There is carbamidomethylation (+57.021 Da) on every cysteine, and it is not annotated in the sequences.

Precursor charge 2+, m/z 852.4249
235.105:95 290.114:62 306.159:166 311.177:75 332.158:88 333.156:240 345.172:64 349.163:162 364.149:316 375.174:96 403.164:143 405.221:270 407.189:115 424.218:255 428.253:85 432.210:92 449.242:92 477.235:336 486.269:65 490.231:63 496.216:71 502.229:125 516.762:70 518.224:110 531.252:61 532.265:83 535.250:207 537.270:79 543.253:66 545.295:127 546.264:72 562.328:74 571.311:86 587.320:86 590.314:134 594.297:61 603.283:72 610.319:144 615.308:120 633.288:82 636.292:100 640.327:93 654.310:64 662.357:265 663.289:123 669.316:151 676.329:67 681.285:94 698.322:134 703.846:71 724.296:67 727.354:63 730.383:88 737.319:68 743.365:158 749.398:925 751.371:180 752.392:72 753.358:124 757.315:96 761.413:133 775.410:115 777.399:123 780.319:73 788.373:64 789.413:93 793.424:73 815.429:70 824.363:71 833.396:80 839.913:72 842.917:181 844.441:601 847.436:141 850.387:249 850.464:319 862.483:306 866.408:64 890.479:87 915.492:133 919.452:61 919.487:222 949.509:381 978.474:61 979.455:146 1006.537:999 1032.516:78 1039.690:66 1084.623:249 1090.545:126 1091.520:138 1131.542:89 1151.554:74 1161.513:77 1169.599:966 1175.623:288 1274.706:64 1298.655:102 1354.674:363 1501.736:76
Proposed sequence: TTFGQYGSISSAVVMR (99%)
PTMs: none; Precursor error: +0.2 ppm; Share of listed intensity explained: 40%; Bond coverage: 11 of 15; Observed mass: 1702.835 Da; Residues whose order the peaks leave open: S11-V13, M15-R16
Fragment matches: 306.159 y2 | 405.221 y3 | 662.357 y6 | 749.398 y7 | 862.483 y8 | 949.509 y9 | 1006.537 y10 | 1169.599 y11 | 1354.674 y13 | 1501.736 y14 | 751.371 y14(2+) | 407.189 b4 | 535.250 b5 | 698.322 b6 | 640.327 y12-H2O(2+) | 332.158 b3-H2O | 518.224 b5-NH3 | 681.285 b6-NH3 | 737.319 b7-H2O | 824.363 b8-H2O | 333.156 internal FGQ | 496.216 internal FGQY

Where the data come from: The specimen is from Arabidopsis thaliana. Sample conditions: extract: IgG bead affinity purification, in-gel tryptic digest. Protease for the digest: trypsin. MS/MS acquired on maXis.